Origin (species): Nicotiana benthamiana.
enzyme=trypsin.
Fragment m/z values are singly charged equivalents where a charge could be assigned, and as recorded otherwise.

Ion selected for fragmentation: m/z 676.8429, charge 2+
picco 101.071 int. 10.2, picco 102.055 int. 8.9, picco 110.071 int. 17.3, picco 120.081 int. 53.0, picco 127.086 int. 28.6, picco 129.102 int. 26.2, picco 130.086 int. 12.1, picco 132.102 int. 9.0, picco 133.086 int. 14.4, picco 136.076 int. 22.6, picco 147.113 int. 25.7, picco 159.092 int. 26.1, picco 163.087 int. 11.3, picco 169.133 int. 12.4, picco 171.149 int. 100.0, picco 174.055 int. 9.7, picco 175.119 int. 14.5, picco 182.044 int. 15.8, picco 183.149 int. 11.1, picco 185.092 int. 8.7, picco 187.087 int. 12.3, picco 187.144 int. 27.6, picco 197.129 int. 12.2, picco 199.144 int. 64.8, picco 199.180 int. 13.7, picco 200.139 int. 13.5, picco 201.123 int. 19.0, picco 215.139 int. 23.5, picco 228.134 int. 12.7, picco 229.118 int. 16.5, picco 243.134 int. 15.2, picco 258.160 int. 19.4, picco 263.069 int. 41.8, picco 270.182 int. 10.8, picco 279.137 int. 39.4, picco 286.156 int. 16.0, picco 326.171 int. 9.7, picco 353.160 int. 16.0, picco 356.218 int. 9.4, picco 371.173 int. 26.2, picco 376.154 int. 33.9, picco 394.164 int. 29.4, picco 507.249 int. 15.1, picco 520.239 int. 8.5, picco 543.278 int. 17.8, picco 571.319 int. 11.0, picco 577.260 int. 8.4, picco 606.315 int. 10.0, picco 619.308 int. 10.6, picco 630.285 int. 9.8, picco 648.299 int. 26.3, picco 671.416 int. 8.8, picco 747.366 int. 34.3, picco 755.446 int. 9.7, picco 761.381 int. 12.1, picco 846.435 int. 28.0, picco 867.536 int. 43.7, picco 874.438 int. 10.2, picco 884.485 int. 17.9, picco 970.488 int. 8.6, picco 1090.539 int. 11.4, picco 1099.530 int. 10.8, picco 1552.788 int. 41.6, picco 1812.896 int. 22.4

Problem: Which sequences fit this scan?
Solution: VVADSFQVLDM[+15.9949]I, probability 0.99

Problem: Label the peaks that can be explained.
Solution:
101.071 → imm(Q)
120.081 → imm(F)
132.102 → y1
171.149 → a2
199.144 → b2
215.139 → y2-CH4SO
270.182 → b3
279.137 → y2
376.154 → y3-H2O
394.164 → y3
507.249 → y4
606.315 → y5
619.308 → b6
747.366 → b7
846.435 → b8
1090.539 → y10-CH4SO

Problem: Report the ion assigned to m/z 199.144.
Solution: m/z 199.144 is identified as b2, representing the first 2 residues (VV), charge 1+.

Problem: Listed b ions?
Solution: b2, b3, b6, b7 and b8.

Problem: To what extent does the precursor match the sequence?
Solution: The expected m/z is 676.8420, making the error +1.4 ppm.

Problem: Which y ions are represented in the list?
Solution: y1, y2, y3, y4 and y5.